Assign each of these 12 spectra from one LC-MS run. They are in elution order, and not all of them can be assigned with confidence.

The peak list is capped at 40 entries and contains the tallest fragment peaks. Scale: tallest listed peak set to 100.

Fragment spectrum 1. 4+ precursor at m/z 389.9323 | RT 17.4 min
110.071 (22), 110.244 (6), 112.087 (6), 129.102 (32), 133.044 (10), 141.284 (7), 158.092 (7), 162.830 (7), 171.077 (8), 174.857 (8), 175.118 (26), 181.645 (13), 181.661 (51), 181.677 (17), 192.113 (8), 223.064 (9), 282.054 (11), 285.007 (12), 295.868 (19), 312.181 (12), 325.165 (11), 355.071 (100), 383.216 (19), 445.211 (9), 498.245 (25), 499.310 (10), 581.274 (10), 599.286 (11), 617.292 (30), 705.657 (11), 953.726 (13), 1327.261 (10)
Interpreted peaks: y1 +R (175.118); y2 +H (312.181); y3 +A (383.216); y3++ (192.113); y4 +D (498.245); y5 +T (599.286); y1-NH3 (158.092); y5-H2O (581.274); imm H (110.071); imm R-NH3 (112.087); imm C(cam) (133.044)
First choice: KAGHTMAC[Carbamidomethyl]TTDAHR
ID confidence: fairly confident, 90%
Modified residues: carbamidomethylation on C8

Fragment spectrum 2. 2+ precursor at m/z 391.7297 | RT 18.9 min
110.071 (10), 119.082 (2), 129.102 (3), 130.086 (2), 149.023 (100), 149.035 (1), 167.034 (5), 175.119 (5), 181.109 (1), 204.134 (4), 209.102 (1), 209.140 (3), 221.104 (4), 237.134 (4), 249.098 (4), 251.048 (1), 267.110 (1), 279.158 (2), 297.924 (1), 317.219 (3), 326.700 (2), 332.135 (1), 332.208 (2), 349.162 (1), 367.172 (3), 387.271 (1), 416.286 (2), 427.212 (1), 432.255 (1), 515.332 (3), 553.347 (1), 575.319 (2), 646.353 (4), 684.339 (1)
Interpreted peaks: y2 +GK (204.134); y3 +I (317.219); y4 +V (416.286); y5 +H (553.347); b3 +TQH (367.172); y1-H2O (129.102); y1-NH3 (130.086); b3-H2O (349.162); imm H (110.071)
First choice: TQHVIGK
ID confidence: fairly confident, 90%
Modified residues: none

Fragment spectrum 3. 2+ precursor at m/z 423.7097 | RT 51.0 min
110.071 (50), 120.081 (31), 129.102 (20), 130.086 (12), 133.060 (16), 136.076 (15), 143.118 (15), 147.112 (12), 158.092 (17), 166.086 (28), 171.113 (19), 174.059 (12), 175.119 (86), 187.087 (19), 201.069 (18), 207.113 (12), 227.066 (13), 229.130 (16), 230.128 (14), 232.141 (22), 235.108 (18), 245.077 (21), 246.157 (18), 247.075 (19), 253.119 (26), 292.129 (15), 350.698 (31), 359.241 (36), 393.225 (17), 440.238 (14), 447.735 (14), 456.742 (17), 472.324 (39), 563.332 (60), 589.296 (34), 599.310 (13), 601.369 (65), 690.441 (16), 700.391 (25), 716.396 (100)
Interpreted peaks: y1 +R (175.119); y2 +G (232.141); y5 +LED (589.296); y1-NH3 (158.092); a2 (230.128)
First choice: AWLEDGR
ID confidence: fairly confident, 90%
Modified residues: none
Further peaks fit a co-eluting peptide: MDEILAR/2 at m/z 424.22, with y2 (246.157); b2 (247.075); y3 (359.241); y4 (472.324); y5 (601.369); y6 (716.396)

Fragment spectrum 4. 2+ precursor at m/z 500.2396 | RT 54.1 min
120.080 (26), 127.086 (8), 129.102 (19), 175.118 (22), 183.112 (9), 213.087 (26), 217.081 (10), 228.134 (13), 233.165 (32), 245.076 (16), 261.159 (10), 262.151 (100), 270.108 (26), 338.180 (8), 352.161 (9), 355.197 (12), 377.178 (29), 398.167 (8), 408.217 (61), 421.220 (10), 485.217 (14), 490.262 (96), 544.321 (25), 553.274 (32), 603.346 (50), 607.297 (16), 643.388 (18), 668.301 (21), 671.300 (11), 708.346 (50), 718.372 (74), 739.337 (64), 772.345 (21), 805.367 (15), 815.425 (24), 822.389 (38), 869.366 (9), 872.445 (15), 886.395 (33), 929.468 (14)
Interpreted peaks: y1 +R (175.118); y2 +Y (338.180); y3 +M[Oxidation] (485.217); y4 +W (671.300); y5 +T (772.345); y6 +N (886.395); b2 +IN (228.134); y3-CH4SO (421.220); y4-CH4SO (607.297); y5-CH4SO (708.346); y6-CH4SO (822.389); y6-NH3 (869.366)
First choice: INTWM[Oxidation]YR
ID confidence: fairly confident, 90%
Modified residues: oxidation on M5
Further peaks fit a co-eluting peptide: AGGPDILDSR/2 at m/z 500.76, with y2 (262.151); y3 (377.178); b5 (398.167); y4 (490.262); y5 (603.346); y6 (718.372); y7 (815.425); y8 (872.445); y9 (929.468)

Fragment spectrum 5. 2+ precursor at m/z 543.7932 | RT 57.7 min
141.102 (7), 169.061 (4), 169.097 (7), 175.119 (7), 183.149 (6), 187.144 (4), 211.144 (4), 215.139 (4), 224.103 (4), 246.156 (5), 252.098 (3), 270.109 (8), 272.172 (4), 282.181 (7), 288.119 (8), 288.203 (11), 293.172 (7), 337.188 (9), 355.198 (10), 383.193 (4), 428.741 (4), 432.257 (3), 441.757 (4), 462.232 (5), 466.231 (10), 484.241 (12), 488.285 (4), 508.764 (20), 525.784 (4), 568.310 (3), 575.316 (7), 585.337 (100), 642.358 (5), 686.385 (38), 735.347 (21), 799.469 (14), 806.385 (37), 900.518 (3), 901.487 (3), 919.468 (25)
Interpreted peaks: y1 +R (175.119); y2 +L (288.203); y4 +AE (488.285); y5 +P (585.337); y5++ (293.172); y6 +T (686.385); y7 +L (799.469); y8 +T (900.518); b3 +EGT (288.119); y5-NH3 (568.310); y8-H2O++ (441.757); b2-H2O (169.061); b3-H2O (270.109); b4-H2O (383.193); b5-H2O (484.241); int(TL-CO) (187.144); int(TL) (215.139)
First choice: EGTLTPAELR
ID confidence: confident, 99%
Modified residues: none
Further peaks fit a co-eluting peptide: APLAC[Carbamidomethyl]LSEAR/2 at m/z 544.28, with b2 (169.097); y2 (246.156); b3 (282.181); y4 (462.232); y5 (575.316); y6 (735.347); y7 (806.385); y8 (919.468)

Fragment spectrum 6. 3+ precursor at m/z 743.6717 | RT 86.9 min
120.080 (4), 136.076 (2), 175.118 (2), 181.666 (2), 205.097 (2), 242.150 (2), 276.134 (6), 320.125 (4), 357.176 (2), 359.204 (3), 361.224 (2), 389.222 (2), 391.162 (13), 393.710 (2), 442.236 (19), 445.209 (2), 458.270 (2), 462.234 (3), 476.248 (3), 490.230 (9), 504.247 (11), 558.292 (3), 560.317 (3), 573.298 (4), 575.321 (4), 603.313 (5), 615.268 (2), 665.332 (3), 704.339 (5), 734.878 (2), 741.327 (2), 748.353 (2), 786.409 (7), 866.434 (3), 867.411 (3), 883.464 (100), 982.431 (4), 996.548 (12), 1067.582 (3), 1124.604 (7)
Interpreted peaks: y1 +R (175.118); y3 +SP (359.204); y4 +V (458.270); y5 +D (573.298); y6 +M (704.339); y7 +Y (867.411); y8 +D (982.431); y13++ (741.327); b4 (357.176); b7 +EYV (748.353); imm Y (136.076)
First choice: AGEVEYVPSSEVDYMDVSPR
ID confidence: fairly confident, 90%
Modified residues: none
Further peaks fit a co-eluting peptide: VDFGALPPEINSAR/2 at m/z 743.39, with b5 (490.230); y5 (560.317); b6 (603.313); y7 (786.409); y8 (883.464); y9 (996.548); y10 (1067.582); y11 (1124.604)

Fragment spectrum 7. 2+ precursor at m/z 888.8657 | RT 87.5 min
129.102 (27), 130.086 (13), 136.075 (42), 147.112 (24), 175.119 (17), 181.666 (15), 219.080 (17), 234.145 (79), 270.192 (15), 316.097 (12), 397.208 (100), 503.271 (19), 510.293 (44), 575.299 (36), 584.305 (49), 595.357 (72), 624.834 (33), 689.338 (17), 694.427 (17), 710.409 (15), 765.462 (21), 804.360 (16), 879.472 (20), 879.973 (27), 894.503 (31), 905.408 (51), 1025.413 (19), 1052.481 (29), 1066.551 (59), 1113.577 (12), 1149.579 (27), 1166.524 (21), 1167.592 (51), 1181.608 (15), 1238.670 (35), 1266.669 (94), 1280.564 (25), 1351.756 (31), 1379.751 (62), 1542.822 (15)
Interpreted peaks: y1 +R (175.119); y4 +AAW (503.271); y6 +AD (689.338); y7 +D (804.360); y8 +T (905.408); y9 +F (1052.481); y10 +N (1166.524); y11 +N (1280.564); b3-H2O (316.097); a2 (219.080); imm Y (136.075)
First choice: DMSYNNFTDADAAWR
ID confidence: confident, 99%
Modified residues: none
Further peaks fit a co-eluting peptide: RIPLDVAEGDTVIYSK/2 at m/z 888.48, with y1 (147.112); y2 (234.145); b2 (270.192); y3 (397.208); y4 (510.293); b5 (595.357); b6 (694.427); y6 (710.409); b7 (765.462); b8 (894.503); b10 (1066.551); b11 (1167.592); y11 (1181.608); b12 (1266.669); b13 (1379.751); b14 (1542.822)

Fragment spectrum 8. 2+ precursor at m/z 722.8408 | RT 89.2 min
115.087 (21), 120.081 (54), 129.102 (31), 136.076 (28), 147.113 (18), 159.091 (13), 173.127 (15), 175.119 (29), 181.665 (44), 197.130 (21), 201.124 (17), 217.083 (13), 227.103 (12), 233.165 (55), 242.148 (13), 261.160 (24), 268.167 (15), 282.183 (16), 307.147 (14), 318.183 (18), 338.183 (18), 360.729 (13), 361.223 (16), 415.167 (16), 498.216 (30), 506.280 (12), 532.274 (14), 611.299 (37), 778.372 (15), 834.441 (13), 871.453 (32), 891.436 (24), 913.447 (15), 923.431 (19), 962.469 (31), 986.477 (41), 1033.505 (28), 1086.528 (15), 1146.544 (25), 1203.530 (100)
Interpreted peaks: y1 +R (175.119); y2 +Y (338.183); y3 +C[Carbamidomethyl] (498.216); y4 +I (611.299); y6 +FI (871.453); y7 +D (986.477); y9 +GC[Carbamidomethyl] (1203.530); b3 +AAV (242.148); a2 (115.087); int(FI-CO) (233.165); int(FI) (261.160); imm F (120.081); imm Y (136.076)
First choice: AAVGC[Carbamidomethyl]DFIIC[Carbamidomethyl]YR
ID confidence: confident, 99%
Modified residues: carbamidomethylation on C5 and carbamidomethylation on C10

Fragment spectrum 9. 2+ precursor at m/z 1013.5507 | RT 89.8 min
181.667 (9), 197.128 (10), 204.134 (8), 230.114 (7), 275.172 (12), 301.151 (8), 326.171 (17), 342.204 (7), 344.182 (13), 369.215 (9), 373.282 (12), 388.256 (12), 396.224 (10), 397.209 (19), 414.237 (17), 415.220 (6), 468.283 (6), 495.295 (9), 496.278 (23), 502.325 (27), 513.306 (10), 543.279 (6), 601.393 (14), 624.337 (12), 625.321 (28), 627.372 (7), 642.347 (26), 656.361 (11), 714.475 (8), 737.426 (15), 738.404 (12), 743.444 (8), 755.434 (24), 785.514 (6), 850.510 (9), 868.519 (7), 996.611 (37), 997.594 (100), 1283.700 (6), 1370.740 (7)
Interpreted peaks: y2 +GK (204.134); y3 +A (275.172); y4 +L (388.256); y7 +NQI (743.444); y12 (1283.700); y13 +S (1370.740); b3 +LTE (344.182); b6 +IAQ (656.361); b2-H2O (197.128); b3-H2O (326.171); int(TEIA) (415.220)
First choice: LTEIAQSGNQQINQILAGK
ID confidence: fairly confident, 90%
Modified residues: none

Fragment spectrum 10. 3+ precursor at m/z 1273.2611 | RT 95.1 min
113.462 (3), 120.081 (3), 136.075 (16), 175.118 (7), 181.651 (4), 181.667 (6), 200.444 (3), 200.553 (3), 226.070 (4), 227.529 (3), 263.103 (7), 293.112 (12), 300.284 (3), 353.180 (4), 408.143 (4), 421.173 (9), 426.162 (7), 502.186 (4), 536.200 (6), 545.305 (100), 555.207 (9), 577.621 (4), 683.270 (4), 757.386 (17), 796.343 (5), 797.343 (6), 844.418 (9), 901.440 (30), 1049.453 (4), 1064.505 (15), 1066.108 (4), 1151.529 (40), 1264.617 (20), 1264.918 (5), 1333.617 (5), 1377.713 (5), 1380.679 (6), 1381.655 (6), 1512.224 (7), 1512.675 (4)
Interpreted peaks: y1 +R (175.118); y5 (545.305); y7 +PD (757.386); y8 +S (844.418); y9 +G (901.440); y10 +Y (1064.505); y11 +S (1151.529); y12 +I (1264.617); y13 +L (1377.713); b2 +FD (263.103); b3 +Y (426.162); b4 +E (555.207); b5 +Q (683.270); b6 +L (796.343); b12 (1380.679); int(YE) (293.112); int(DYE) (408.143); int(YEQ) (421.173); int(DYEQ) (536.200); imm F (120.081); imm Y (136.075)
First choice: FDYEQLTAGQARPC[Carbamidomethyl]GTDGSVGTELISYGSPDPSSVR
ID confidence: fairly confident, 90%
Modified residues: carbamidomethylation on C14

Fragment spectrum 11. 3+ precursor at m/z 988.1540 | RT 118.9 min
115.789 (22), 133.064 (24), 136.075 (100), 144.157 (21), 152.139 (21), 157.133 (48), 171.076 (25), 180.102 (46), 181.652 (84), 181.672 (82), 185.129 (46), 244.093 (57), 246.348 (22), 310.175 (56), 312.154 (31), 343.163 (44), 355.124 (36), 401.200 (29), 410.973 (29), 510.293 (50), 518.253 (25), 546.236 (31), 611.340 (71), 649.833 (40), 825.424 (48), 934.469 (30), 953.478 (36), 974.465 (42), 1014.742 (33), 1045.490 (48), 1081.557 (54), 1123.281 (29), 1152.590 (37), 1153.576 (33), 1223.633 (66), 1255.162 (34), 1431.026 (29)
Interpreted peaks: y2 +YK (310.175); y4 +SL (510.293); y5 +T (611.340); y7 +DV (825.424); y8 +Q (953.478); y9 +Q (1081.557); y10 +A (1152.590); y11 +A (1223.633); b2 +AL (185.129); b4 +TD (401.200); b10 (974.465); b11 +A (1045.490); a2 (157.133); int(QD) (244.093); int(DVQ) (343.163); imm Y (136.075)
First choice: ALTDVQGM[Oxidation]AAALTGYLM[Oxidation]AAQQDVTSLYK
ID confidence: fairly confident, 90%
Modified residues: oxidation on M8 and oxidation on M17

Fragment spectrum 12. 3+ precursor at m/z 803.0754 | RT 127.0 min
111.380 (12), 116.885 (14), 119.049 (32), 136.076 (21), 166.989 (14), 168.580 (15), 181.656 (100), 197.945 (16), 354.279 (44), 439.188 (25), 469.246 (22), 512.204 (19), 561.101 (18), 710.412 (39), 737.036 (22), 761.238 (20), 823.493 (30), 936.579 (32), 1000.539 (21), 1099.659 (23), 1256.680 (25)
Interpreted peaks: y6 (710.412); y7 +L (823.493); y8 +L (936.579); y9 +Y (1099.659); imm Y (136.076)
First choice: M[Oxidation]TPTFSDLAEAQYLLLTTFTK
ID confidence: tentative, 60%

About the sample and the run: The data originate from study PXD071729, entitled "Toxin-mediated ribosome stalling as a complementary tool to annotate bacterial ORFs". The material is from Mycobacterium tuberculosis H37Rv. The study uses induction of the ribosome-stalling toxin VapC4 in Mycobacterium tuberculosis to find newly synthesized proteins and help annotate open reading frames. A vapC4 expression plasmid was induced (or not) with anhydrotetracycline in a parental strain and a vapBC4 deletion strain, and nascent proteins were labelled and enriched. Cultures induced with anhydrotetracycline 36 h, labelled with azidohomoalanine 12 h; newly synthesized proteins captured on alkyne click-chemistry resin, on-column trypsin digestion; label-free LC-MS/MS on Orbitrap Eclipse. Protein cleavage by trypsin. Spectra from Orbitrap Eclipse.